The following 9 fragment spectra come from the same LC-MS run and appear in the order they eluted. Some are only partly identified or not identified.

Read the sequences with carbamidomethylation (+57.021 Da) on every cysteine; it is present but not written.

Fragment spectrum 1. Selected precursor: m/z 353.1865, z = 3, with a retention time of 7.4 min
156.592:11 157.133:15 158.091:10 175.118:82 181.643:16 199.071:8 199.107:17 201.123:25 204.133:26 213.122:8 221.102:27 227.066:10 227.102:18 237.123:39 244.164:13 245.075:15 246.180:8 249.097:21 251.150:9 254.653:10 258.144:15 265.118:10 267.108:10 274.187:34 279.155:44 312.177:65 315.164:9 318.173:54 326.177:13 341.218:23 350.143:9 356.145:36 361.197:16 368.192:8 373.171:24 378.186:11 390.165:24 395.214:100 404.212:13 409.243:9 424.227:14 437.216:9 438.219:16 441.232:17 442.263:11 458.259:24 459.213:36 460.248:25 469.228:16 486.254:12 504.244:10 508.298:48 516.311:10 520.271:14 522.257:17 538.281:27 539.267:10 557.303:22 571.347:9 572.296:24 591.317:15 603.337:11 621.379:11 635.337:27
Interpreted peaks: y1 +R 175.118 | y2 +H 312.177 | y2^2+ 156.592 | y3 +M(+15.99) 459.213 | y4 +L 572.296 | b2 +KE 258.144 | b3 +D 373.171 | b4 +I 486.254 | y1-NH3 158.091 | y3-CH4SO 395.214 | y4-CH4SO 508.298 | y5-CH4SO 621.379 | b3-NH3 356.145 | b4-NH3 469.228 | a4 458.259
ID: KEDILM(+15.99)HR 99%
Modified residues: oxidation on M6
Explained intensity: 38%
Measured neutral mass: 1056.538 Da
Residues the ladder does not order: K1-E2

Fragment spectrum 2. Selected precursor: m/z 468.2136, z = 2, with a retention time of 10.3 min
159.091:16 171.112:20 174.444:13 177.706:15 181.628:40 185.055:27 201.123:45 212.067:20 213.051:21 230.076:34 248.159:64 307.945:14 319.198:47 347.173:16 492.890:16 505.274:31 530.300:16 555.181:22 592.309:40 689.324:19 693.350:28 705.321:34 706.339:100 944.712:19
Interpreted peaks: y2 +TK 248.159 | y3 +A 319.198 | y4 +W 505.274 | y5 +S 592.309 | y6 +N 706.339 | b2 +DN 230.076 | y6-NH3 689.324 | b2-H2O 212.067 | b2-NH3 213.051 | imm W 159.091
ID: DNNSWATK 99%
Modified residues: none
Explained intensity: 55%
Measured neutral mass: 934.413 Da
Residues the ladder does not order: D1-N2, T7-K8

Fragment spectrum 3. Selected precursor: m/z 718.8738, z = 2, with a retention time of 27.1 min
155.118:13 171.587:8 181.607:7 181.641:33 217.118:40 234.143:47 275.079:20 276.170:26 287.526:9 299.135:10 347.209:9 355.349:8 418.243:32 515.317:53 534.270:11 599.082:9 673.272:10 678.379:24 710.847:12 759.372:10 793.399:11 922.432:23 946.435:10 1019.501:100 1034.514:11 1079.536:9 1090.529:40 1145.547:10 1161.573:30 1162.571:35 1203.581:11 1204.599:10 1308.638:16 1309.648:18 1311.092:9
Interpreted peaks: y2 +SK 234.143 | y5 +PAI 515.317 | y6 +Y 678.379 | y7 +D 793.399 | y11 1161.573 | y12 +F 1308.638 | b2 +KF 276.170 | b3 +A 347.209 | b4 +A 418.243 | b7 +PED 759.372 | b8 +Y 922.432 | b9 +P 1019.501 | b10 +A 1090.529 | b11 +I 1203.581 | y2-NH3 217.118 | y11 iso1 1162.571 | y12 iso1 1309.648
ID: KFAAPEDYPAISK 99%
Modified residues: none
Explained intensity: 71%
Measured neutral mass: 1435.733 Da
Residues the ladder does not order: P5-E6, S12-K13

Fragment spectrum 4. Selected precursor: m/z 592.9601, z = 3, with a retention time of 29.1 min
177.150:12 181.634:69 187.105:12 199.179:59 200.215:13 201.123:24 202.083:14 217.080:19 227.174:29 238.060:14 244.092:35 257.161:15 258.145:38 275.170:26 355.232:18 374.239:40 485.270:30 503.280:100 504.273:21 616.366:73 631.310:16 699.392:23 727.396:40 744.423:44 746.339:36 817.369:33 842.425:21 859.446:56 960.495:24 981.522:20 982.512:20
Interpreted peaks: y2 +QK 275.170 | y3 +V 374.239 | y4 +E 503.280 | y5 +I 616.366 | y6 +Q 744.423 | y7 +D 859.446 | y8 +T 960.495 | b2 +LI 227.174 | b3 +Q 355.232 | b5 +M(+15.99)E 631.310 | b6 +D 746.339 | b7 +A 817.369 | y2-H2O 257.161 | y2-NH3 258.145 | y4-H2O 485.270 | y6-NH3 727.396 | y7-NH3 842.425 | a2 199.179 | int. TD 217.080 | int. DQ 244.092
ID: LIQM(+15.99)EDATDQIEVQK 99%
Modified residues: oxidation on M4
Explained intensity: 76%
Measured neutral mass: 1775.858 Da
Residues the ladder does not order: M4-E5, Q14-K15

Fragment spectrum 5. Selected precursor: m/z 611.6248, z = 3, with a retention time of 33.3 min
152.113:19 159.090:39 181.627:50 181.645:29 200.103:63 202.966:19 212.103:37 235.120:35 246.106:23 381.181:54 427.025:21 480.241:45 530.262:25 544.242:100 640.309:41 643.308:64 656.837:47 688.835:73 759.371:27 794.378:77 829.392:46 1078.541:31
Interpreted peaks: y3 +SM(+15.99)K 381.181 | y4 +Y 544.242 | y5 +V 643.308 | y6 +W 829.392 | y10^2+ 640.309 | y11^2+ +P 688.835 | y13^2+ +PN 794.378 | b3 +SGT 246.106 | y4-CH4SO 480.241 | y11-CH4SO^2+ 656.837 | int. PN 212.103 | int. PH 235.120 | imm W 159.090
ID: SGTPNPHAELWVYSM(+15.99)K 90%
Modified residues: oxidation on M15
Explained intensity: 71%
Measured neutral mass: 1831.853 Da
Residues the ladder does not order: S1-T3, P4-N5, H7-L10, S14-K16

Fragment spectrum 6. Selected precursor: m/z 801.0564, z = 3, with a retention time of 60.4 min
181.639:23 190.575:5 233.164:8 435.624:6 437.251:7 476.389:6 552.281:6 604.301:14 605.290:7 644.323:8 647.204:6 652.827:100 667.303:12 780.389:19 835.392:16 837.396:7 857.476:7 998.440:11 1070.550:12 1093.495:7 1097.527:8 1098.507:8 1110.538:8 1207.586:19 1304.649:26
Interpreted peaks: y3 +YVR 437.251 | y4 +D 552.281 | y5 +D 667.303 | y6 +I 780.389 | y10 1110.538 | y11 +P 1207.586 | y11^2+ 604.301 | y12 +P 1304.649 | y12^2+ 652.827 | b8 835.392 | b9 +Y 998.440 | b10 +V 1097.527 | y10-NH3 1093.495 | y12-NH3^2+ 644.323
ID: YLDGSGELYVPPSGSVIDDYVR 90%
Modified residues: none
Explained intensity: 74%
Measured neutral mass: 2400.147 Da
Residues the ladder does not order: Y1-L8, S13-V16, Y20-R22

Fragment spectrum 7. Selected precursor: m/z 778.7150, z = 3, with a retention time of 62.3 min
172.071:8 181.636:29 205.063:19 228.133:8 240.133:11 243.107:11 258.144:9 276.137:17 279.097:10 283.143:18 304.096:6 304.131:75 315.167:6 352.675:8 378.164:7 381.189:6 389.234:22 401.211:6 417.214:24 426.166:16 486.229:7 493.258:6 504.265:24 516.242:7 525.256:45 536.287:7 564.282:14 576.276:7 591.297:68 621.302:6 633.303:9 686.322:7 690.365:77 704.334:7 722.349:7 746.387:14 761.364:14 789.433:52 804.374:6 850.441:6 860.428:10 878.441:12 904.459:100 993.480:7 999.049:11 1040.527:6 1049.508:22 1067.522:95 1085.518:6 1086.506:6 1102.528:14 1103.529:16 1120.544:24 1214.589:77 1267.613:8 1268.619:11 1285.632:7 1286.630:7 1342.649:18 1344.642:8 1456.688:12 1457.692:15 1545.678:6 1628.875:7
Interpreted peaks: y3 +IEK 389.234 | y4 +D 504.265 | y5 +S 591.297 | y6 +V 690.365 | y7 +V 789.433 | y8 +D 904.459 | y9 +Y 1067.522 | y10 +F 1214.589 | y11 +A 1285.632 | y12 +G 1342.649 | y13 +N 1456.688 | b2 +M(+15.99)G 205.063 | b3 +V 304.131 | b4 +I 417.214 | b5 +F 564.282 | b6 +G 621.302 | b7 +T 722.349 | b9 +GV 878.441 | b11 +NG 1049.508 | b12 +A 1120.544 | b13 +F 1267.613 | y2-H2O 258.144 | y9-H2O^2+ 525.256 | b3-CH4SO 240.133 | b8-H2O 761.364 | b9-H2O 860.428 | b12-H2O 1102.528 | a3 276.137 | a5 536.287 | a9 850.441 | int. NG 172.071 | int. NGA 243.107 | int. YD 279.097 | int. GTGV 315.167 | int. YDV 378.164 | int. FYD 426.166 | b12-H2O iso1 1103.529 | b13 iso1 1268.619 | y11 iso1 1286.630 | y13 iso1 1457.692
ID: M(+15.99)GVIFGTGVNGAFYDVVSDIEK 99%
Modified residues: oxidation on M1
Explained intensity: 83%
Measured neutral mass: 2333.123 Da
Residues the ladder does not order: M1-G2, G8-V9, I20-K22

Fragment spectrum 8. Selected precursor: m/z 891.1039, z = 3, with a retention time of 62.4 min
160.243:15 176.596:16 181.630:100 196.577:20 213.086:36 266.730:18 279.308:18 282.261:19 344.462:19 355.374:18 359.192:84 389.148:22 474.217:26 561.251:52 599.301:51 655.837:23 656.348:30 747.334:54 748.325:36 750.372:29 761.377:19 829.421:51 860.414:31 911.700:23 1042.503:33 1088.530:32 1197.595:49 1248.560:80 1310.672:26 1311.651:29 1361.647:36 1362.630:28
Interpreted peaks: y3 +PDK 359.192 | y4 +D 474.217 | y5 +S 561.251 | y6 +W 747.334 | y7 +L 860.414 | y9 +DL 1088.530 | y10 +C 1248.560 | y11 +L 1361.647 | b7 829.421 | b11 1197.595 | b11^2+ 599.301 | b12 +L 1310.672 | b12^2+ 655.837 | int. PD 213.086 | int. LCD 389.148
ID: VM(+15.99)RPTDIPDVGLLCDLLWSDPDK 90%
Modified residues: oxidation on M2
Explained intensity: 58%
Measured neutral mass: 2670.290 Da
Residues the ladder does not order: V1-I7, P8-G11, D15-L16, P21-K23

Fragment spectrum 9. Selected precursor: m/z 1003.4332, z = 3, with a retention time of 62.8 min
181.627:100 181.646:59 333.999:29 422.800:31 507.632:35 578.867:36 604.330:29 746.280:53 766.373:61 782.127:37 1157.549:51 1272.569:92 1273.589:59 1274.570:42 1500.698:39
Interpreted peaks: y6 766.373 | y9 +DYL 1157.549 | y10 +D 1272.569 | y12 +DI 1500.698 | b7 746.280
ID: DCEGGNLCYPTLQDIDDYLNQDYVK 60%
Measured neutral mass: 3007.278 Da

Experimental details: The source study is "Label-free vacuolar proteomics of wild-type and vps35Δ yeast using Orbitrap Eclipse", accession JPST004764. Sample organism: Saccharomyces cerevisiae. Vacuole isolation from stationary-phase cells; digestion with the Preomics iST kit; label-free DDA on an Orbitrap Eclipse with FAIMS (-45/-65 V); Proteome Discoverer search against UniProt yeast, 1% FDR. Sample conditions: strain: BY4741; material: isolated vacuoles; genotype: wild type; time: stationary phase. Digestion of the proteins employed trypsin. Run on Orbitrap Eclipse, fragmented with HCD.